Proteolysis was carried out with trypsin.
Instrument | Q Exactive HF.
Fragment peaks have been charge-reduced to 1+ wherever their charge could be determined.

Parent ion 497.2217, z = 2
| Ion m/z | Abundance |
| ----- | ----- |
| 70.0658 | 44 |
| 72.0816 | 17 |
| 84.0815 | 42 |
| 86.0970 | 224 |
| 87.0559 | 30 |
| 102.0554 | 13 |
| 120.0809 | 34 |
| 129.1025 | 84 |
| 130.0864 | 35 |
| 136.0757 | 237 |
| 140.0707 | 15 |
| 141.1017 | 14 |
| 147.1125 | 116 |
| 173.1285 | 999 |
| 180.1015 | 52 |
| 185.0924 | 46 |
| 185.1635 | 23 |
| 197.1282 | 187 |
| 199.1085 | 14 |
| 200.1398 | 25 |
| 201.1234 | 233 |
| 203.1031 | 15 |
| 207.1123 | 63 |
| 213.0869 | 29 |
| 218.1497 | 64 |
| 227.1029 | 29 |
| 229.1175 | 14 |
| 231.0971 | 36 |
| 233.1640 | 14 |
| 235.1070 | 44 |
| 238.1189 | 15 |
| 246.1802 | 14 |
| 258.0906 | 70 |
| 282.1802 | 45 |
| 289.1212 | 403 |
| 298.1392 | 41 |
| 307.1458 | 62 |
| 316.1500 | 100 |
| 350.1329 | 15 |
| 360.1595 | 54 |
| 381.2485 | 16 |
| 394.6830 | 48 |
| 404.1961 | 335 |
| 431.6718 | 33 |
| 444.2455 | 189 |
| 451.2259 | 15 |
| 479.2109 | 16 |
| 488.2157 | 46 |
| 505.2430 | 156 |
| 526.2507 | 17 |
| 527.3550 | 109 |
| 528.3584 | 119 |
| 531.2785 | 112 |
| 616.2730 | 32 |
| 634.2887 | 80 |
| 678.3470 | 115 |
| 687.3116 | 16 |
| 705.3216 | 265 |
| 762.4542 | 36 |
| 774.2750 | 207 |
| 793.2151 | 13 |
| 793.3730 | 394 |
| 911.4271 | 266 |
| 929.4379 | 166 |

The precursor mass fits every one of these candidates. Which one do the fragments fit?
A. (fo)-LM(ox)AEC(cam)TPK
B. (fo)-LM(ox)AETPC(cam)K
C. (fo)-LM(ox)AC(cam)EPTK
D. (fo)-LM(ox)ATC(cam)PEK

Best fit: B
Ion types: b and y; matched: 6 for A, 9 for B, 5 for C and 5 for D.

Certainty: strong
Peak labels:
y(1) 147.1125
y(2) 307.1458
y(3) 404.1961
y(4) 505.2430
y(5) 634.2887
y(6) 705.3216
b(2) 289.1212
b(3) 360.1595
b(6) 687.3116
y(1)-H2O 129.1025
y(1)-NH3 130.0864
y(5)-H2O 616.2730
b(5)-CH4SO 526.2507
precursor-H2O^2+ 488.2157
imm. P 70.0658
imm. K-NH3 84.0815
imm. L/I 86.0970
imm. E 102.0554